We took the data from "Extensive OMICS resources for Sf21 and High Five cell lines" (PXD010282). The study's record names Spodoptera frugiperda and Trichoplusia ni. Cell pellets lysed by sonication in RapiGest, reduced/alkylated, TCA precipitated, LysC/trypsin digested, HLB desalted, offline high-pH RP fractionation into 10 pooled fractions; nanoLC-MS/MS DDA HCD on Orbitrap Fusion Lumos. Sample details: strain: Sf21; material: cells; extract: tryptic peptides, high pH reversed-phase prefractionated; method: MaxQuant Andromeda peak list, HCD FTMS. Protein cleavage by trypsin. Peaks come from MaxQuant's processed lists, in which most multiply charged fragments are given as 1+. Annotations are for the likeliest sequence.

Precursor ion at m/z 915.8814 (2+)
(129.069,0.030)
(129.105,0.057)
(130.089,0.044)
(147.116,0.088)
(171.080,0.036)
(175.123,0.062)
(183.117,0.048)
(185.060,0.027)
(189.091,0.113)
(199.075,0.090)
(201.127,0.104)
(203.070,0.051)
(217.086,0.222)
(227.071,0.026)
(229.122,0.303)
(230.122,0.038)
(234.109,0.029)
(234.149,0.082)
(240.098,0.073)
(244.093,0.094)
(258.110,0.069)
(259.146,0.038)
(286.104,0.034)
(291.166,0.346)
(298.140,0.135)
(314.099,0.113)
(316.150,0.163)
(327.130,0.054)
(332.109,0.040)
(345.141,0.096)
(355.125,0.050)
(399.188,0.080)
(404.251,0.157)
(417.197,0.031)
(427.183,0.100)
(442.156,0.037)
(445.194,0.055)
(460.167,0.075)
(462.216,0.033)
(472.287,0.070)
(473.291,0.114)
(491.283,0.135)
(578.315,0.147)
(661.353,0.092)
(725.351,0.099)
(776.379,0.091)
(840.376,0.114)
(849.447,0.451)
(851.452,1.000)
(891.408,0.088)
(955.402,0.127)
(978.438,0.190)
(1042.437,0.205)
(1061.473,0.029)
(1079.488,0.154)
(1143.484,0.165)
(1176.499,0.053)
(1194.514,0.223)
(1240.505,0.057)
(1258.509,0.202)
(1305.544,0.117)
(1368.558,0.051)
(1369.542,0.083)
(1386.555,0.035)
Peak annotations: y_3 = 291.166 | y_4 = 404.251 | y_5 = 491.283 | y_6 = 578.315 | y_7 = 725.351 | y_8 = 840.376 | y_9 = 955.402 | y_10 = 1042.437 | y_11 = 1143.484 | y_12 = 1258.509 | b_3 = 316.150 | b_4 = 445.194 | y_7-64 = 661.353 | y_8-64 = 776.379 | y_9-64 = 891.408 | y_10-64 = 978.438 | y_11-64 = 1079.488 | y_12-64 = 1194.514 | y_12-18 = 1240.505 | y_13-18 = 1368.558 | y_13-17 = 1369.542 | b_3-18 = 298.140 | b_4-18 = 427.183 | a_4 = 417.197 | DSE-18 internal = 314.099 | SEQ-18 internal = 327.130 | DSE internal = 332.109 | SEQ internal = 345.141 | DSEQ internal = 460.167
Matches:
- LDSEQDTSDDM[+15.9949]SSLGSK, probability 0.99
Calculated mass: 1829.7473 Da; Mass error: +0.5 ppm; Cleavages seen: 12 of 16; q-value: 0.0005; Protein match: Serine/threonine-protein kinase TOR (LOC118271657, A0A2H1WT43); Location: 276-292; Taxon: Spodoptera frugiperda; Precursor neutral mass: 1829.748 Da; Residues whose order the peaks leave open: L1-S3, G15-K17